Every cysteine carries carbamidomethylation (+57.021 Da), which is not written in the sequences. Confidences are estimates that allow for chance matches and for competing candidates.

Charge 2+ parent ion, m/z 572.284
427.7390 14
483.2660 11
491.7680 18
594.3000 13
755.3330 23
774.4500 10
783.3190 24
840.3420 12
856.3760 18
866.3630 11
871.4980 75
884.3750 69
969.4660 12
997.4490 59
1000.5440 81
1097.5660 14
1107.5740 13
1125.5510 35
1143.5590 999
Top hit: (+27.99)-DEPQRETLK, high
Modifications: formylation on the N-terminus
Theoretical neutral mass: 1142.5568 Da
Share of listed intensity explained: 94%
Protein's organism: Mus musculus
Observed mass: 1142.553 Da
Fragment assignments:
774.4500 y6
871.4980 y7
1000.5440 y8
783.3190 b6
884.3750 b7
997.4490 b8
427.7390 y7-NH3^2+
491.7680 y8-H2O^2+
866.3630 b7-H2O
755.3330 a6
856.3760 a7
969.4660 a8
1143.5590 p

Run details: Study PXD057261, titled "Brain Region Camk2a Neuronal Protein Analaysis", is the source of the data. Sample organism: Mus musculus. Recorded for this sample: extract: BONCAT-labelled protein enrichment (DBCO beads). Protein cleavage by trypsin. The mass spectrometer used for acquisition was timsTOF Pro.